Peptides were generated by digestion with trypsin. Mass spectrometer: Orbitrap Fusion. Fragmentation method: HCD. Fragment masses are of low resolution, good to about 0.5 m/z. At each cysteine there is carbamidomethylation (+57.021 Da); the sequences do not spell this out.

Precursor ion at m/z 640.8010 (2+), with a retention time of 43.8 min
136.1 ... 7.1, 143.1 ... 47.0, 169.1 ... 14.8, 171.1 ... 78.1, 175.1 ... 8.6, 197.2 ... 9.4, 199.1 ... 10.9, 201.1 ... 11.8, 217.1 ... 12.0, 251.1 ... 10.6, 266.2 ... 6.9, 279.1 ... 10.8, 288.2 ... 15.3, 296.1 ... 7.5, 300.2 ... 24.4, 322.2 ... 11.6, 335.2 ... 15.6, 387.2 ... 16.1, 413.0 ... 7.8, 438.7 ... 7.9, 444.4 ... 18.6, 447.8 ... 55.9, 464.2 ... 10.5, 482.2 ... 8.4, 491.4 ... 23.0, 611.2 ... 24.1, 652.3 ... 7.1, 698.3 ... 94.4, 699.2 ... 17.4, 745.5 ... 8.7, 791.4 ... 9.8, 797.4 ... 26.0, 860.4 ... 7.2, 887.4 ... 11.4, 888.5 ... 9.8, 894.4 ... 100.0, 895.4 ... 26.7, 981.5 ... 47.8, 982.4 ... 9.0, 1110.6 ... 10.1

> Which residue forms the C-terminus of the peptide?
Arginine, i.e. R.

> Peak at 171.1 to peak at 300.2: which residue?
The distance between the peaks is 129.1, which fits the residue mass of glutamate (E), 129.0.

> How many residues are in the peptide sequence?
11 amino acid residues.

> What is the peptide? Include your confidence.
VAESPVSFECR
P(correct): 99%

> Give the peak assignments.
143.1 (a2) | 171.1 (b2) | 175.1 (y1) | 300.2 (b3) | 335.2 (y2) | 387.2 (b4) | 438.7 (y7-H2O++) | 447.8 (y7++) | 464.2 (y3) | 482.2 (y8-H2O++) | 491.4 (y8++) | 611.2 (y4) | 652.3 (b7-H2O) | 698.3 (y5) | 699.2 (y5 isotope) | 797.4 (y6) | 894.4 (y7) | 895.4 (y7 isotope) | 981.5 (y8) | 982.4 (y8 isotope) | 1110.6 (y9)

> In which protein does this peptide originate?
Flavin reductase family protein (HKX05_00470, A0A7Y7USU5, Sphingomonas sanguinis), residues 125 to 135; the same sequence is also encoded elsewhere (other genes: 3).